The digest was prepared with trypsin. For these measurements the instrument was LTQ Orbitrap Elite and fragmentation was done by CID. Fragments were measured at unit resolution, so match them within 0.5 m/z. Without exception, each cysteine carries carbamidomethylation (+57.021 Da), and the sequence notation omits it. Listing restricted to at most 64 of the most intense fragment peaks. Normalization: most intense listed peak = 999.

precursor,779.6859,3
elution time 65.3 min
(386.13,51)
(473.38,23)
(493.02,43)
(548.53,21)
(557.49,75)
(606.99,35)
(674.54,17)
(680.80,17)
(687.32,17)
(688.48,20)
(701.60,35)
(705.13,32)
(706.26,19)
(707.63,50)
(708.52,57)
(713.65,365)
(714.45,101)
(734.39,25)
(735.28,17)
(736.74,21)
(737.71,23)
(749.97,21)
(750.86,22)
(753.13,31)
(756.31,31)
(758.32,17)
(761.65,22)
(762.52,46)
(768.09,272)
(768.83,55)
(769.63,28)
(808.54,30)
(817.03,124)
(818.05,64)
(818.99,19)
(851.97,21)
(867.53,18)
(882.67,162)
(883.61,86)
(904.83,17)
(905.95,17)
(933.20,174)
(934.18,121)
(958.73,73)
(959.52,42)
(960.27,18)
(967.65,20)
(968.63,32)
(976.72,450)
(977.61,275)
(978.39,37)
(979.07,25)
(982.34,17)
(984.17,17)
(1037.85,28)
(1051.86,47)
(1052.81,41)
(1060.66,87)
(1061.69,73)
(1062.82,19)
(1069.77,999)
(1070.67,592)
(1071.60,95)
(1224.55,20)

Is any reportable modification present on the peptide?
Yes, specifically oxidation on M8.

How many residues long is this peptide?
The peptide is 19 residues long.

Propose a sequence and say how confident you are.
AQWSTMCM[+15.9949]LVELHTQSQDR 98%

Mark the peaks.
386.13 [b3], 473.38 [b4], 557.49 [y9^2+], 606.99 [y10^2+], 713.65 [y17^3+], 734.39 [y6], 817.03 [y13^2+], 882.67 [y14^2+], 933.20 [y15^2+], 976.72 [y16^2+], 1060.66 [y17-H2O^2+], 1069.77 [y17^2+], 1224.55 [b10]